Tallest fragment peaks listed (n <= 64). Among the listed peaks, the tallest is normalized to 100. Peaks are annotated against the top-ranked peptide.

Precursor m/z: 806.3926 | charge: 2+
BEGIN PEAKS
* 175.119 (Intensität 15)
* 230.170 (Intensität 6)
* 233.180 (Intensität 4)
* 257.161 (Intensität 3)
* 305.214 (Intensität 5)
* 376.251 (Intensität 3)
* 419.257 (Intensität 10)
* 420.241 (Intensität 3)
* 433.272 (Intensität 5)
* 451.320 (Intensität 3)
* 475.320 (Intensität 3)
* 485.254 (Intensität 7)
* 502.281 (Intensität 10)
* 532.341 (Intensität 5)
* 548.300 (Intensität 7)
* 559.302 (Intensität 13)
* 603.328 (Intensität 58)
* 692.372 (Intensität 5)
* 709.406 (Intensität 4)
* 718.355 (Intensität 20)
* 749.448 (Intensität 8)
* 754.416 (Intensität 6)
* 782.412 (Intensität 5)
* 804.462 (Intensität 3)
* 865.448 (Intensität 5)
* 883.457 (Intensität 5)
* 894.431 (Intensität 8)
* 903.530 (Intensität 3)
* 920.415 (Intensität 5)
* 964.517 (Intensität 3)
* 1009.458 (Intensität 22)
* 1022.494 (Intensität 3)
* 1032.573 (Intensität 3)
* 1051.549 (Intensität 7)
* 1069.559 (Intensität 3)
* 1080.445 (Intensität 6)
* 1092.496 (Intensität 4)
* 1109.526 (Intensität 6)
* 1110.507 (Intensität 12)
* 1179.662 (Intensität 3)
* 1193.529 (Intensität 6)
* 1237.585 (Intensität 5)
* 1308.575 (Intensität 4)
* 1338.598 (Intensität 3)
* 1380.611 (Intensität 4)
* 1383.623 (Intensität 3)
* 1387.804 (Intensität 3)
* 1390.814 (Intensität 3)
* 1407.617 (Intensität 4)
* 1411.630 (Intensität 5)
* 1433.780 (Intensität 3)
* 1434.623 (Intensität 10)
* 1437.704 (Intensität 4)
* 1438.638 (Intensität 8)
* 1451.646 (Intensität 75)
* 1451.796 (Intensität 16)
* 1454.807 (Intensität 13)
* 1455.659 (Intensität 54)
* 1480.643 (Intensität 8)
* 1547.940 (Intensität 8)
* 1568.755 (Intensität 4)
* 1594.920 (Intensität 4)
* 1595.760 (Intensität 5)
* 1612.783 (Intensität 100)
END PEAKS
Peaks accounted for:
| m/z | ion |
|---|---|
| 175.119 | y1 +R |
| 502.281 | y4 +PMV |
| 603.328 | y5 +T |
| 718.355 | y6 +D |
| 920.415 | y8 +SD |
| 1080.445 | y9 +C[+57.0215] |
| 1193.529 | y10 +L |
| 419.257 | b1 +[+304.2071]-N |
| 532.341 | b2 +L |
| 692.372 | b3 +C[+57.0215] |
| 894.431 | b5 +SD |
| 1009.458 | b6 +D |
| 1110.507 | b7 +T |
| 1338.598 | b9 +PM |
| 257.161 | y2-17 |
| 485.254 | y4-17 |
| 1092.496 | b7-18 |
| 305.214 | whole tag |
Peptide matches:
1. [+304.2071]-NLC[+57.0215]SDDTPMVR: 0.99
Chemical formula: C59[13C]7H111N17[15N]2O23S2 | Theoretical neutral mass: 1610.7717 Da | Matched intensity: 31% | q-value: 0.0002

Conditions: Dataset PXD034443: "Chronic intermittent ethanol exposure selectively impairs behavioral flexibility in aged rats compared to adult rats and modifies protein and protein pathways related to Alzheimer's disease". The analysed material came from Rattus norvegicus. Sample conditions: material: hippocampus; time: aged (70 weeks old at start); tmt mix: ethanol gavage and water gavage rats; fraction: 16. Proteins were cut into peptides with trypsin. Recorded on Q Exactive HF.